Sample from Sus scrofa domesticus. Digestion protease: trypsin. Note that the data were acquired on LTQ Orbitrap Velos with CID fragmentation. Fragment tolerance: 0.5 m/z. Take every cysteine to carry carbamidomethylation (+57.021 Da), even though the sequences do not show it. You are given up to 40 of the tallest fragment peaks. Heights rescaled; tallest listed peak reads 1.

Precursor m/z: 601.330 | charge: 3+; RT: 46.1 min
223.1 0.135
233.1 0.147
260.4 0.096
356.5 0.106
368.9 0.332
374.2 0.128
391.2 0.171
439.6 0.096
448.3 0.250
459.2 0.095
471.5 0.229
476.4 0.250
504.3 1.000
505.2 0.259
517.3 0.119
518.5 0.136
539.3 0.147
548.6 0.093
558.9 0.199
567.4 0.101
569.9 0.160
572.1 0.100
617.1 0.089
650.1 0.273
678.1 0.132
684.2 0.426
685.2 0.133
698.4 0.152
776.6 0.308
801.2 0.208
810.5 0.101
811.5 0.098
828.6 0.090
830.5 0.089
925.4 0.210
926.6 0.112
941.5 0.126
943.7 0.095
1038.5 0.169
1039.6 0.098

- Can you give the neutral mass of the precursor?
  By the relation M = (m/z − 1.00728) × 3, M is 1800.968 Da.

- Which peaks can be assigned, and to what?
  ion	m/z
y4	448.3
y7 +FSK	810.5
y8 +D	925.4
y9 +L	1038.5
y11++ +PY	650.1
b4	504.3
b7++ +PYL	439.6
b11++	678.1
b14++ +PGF	828.6
b4 iso1	505.2
y8 iso1	926.6
y9 iso1	1039.6

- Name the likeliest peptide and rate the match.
  RLPHPYLDFSKPGFK
P(correct): 99%